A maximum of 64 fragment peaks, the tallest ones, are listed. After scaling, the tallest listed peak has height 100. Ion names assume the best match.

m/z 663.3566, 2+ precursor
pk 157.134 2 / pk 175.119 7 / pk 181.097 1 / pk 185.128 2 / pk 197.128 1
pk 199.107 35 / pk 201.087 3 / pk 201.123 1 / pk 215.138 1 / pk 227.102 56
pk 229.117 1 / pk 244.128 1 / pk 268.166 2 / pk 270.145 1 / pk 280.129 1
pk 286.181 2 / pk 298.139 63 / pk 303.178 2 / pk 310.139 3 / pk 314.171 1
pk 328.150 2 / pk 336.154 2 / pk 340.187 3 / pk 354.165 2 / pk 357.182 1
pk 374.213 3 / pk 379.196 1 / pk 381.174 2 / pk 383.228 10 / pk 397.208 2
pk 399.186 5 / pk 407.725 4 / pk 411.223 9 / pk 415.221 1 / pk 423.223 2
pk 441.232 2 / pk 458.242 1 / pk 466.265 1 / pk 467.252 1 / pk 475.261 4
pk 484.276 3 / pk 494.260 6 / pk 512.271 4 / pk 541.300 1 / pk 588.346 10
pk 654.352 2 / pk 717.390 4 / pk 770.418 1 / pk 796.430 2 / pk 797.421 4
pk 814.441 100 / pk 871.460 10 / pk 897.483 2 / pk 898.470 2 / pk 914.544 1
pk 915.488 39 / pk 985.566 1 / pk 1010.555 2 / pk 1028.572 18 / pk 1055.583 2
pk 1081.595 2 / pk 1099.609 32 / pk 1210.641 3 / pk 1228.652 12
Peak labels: 157.13 -> int(AL-CO), 175.12 -> y1, 185.13 -> int(AL), 197.13 -> int(LT-H2O), 199.11 -> a2, 201.09 -> int(EA), 215.14 -> int(LT), 227.10 -> b2, 270.15 -> a3, 280.13 -> b3-H2O, 298.14 -> b3, 303.18 -> y3, 310.14 -> int(TPE-H2O), 314.17 -> int(EAL), 328.15 -> int(TPE), 340.19 -> int(PEL), 374.21 -> y4, 383.23 -> a4, 407.73 -> y8^2, 411.22 -> b4, 415.22 -> int(EALT), 441.23 -> int(LTPE), 475.26 -> y5, 484.28 -> a5, 494.26 -> b5-H2O, 512.27 -> b5, 541.30 -> y11-H2O^2, 588.35 -> y6, 654.35 -> precursor-H2O^2, 717.39 -> y7, 796.43 -> y8-H2O, 797.42 -> y8-NH3, 814.44 -> y8, 897.48 -> y9-H2O, 915.49 -> y9, 1010.56 -> y10-H2O, 1028.57 -> y10, 1081.60 -> y11-H2O, 1099.61 -> y11, 1210.64 -> y12-H2O, 1228.65 -> y12
Top hit: PEALTPELTAGAR
Assignment confidence: almost certain
PTMs: none
Monoisotopic mass: 1324.6987 Da
Precursor error: -0.0 ppm
From protein: Aminotransferase family protein (Rmet_2513, Q1LKD6)
Residues: 155-167
Taxon: Cupriavidus metallidurans
Precursor neutral mass: 1324.699 Da
Peptide ends: one end was not made by the enzyme

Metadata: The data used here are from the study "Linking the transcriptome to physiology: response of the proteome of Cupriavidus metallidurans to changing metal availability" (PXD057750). The sample material stems from Cupriavidus metallidurans CH34. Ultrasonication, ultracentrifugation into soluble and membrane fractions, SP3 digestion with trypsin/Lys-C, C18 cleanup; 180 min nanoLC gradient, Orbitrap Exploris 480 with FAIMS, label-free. Experimental condition: medium: Tris-buffered mineral salt medium with sodium gluconate. Protein digestion was performed with trypsin. Spectra were recorded on Orbitrap Exploris 480 using HCD fragmentation.